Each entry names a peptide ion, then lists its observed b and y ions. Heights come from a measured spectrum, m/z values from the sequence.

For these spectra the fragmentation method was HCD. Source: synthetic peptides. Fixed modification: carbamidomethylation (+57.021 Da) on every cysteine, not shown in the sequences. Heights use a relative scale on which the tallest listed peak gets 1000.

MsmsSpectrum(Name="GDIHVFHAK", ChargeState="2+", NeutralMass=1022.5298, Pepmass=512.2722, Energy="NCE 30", mz=[147.113, 173.056, 218.150, 355.209, 369.706, 403.701, 423.199, 426.248, 439.219, 483.761, 502.277, 522.267, 601.346, 669.336, 738.405, 806.394, 851.489, 877.432], intensity=[230, 40, 330, 180, 1000, 310, 380, 840, 100, 80, 410, 290, 580, 140, 400, 200, 50, 150], ann=["y1", "b2", "y2", "y3", "y6 2+", "b7 2+", "b4", "y7 2+", "b8 2+", "y8 2+", "y4", "b5", "y5", "b6", "y6", "b7", "y7", "b8"])

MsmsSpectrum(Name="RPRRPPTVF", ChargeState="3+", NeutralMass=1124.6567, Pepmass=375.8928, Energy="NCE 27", mz=[166.086, 205.635, 254.161, 265.155, 283.685, 431.262, 480.796, 485.285, 560.308, 716.409], intensity=[1000, 30, 90, 90, 250, 120, 410, 130, 300, 30], ann=["y1", "b3 2+", "b2", "y2", "b4 2+", "b7 2+", "b8 2+", "y8 2+", "y5", "y6"])

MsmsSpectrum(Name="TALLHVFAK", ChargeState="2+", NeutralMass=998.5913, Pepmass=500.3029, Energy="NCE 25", mz=[147.113, 173.092, 218.150, 286.176, 301.176, 357.719, 365.218, 399.260, 414.261, 449.779, 464.287, 536.319, 601.346, 635.388, 714.430, 782.456, 827.514, 853.493, 898.551], intensity=[150, 640, 100, 500, 80, 90, 160, 70, 1000, 340, 170, 90, 610, 90, 540, 70, 510, 110, 40], ann=["y1", "b2", "y2", "b3", "y5 2+", "y6 2+", "y3", "b4", "y7 2+", "y8 2+", "y4", "b5", "y5", "b6", "y6", "b7", "y7", "b8", "y8"])

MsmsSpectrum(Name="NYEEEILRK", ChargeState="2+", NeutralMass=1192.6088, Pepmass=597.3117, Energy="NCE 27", mz=[147.113, 278.114, 303.214, 394.237, 407.156, 416.298, 458.759, 529.382, 536.199, 540.290, 658.425, 787.467, 916.510, 1047.510], intensity=[570, 480, 140, 70, 180, 110, 140, 170, 100, 630, 260, 580, 1000, 130], ann=["y1", "b2", "y2", "y6 2+", "b3", "y3", "y7 2+", "y4", "b4", "y8 2+", "y5", "y6", "y7", "b8"])

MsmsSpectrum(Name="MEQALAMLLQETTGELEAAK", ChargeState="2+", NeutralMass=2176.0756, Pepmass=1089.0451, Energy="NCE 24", mz=[147.113, 218.150, 261.090, 289.187, 389.149, 418.230, 460.186, 531.314, 573.270, 644.307, 660.356, 717.378, 775.348, 818.425, 888.432, 894.974, 919.473, 959.004, 1001.516, 1048.516, 1129.574, 1176.574, 1258.617, 1289.658, 1359.665, 1402.742, 1533.783, 1604.820, 1646.776, 1717.904, 1759.860, 1788.941, 1888.903], intensity=[105, 198, 105, 291, 244, 209, 384, 221, 337, 488, 93, 360, 453, 256, 616, 23, 384, 35, 337, 593, 81, 860, 105, 1000, 35, 604, 604, 582, 47, 116, 23, 93, 23], ann=["y1", "y2", "b2", "y3", "b3", "y4", "b4", "y5", "b5", "b6", "y6", "y7", "b7", "y8", "b8", "y17 2+", "y9", "y18 2+", "b9", "y10", "b10", "y11", "b11", "y12", "b12", "y13", "y14", "y15", "b15", "y16", "b16", "y17", "b17"])

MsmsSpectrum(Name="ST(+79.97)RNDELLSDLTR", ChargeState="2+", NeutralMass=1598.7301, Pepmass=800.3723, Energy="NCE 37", mz=[175.119, 276.167, 389.251, 504.278, 591.310, 666.349, 704.394, 817.478, 946.520, 1061.547, 1175.590], intensity=[460, 100, 1000, 90, 290, 90, 300, 340, 470, 150, 310], ann=["y1", "y2", "y3", "y4", "y5", "y11 2+", "y6", "y7", "y8", "y9", "y10"])

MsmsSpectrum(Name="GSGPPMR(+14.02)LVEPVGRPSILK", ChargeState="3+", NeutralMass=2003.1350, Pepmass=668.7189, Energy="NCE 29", mz=[145.061, 147.113, 260.197, 299.135, 455.252, 483.808, 519.774, 548.330, 568.300, 770.488, 804.985, 810.429, 816.438, 853.511, 872.980, 902.037, 909.497, 929.522, 966.609, 1038.540, 1095.652], intensity=[50, 500, 170, 70, 130, 1000, 200, 140, 100, 170, 50, 150, 50, 480, 540, 250, 180, 910, 790, 520, 240], ann=["b2", "y1", "y2", "b4", "b9 2+", "y9 2+", "b10 2+", "y10 2+", "b11 2+", "y7", "y14 2+", "b8", "b16 2+", "y15 2+", "b17 2+", "y16 2+", "b9", "b18 2+", "y9", "b10", "y10"])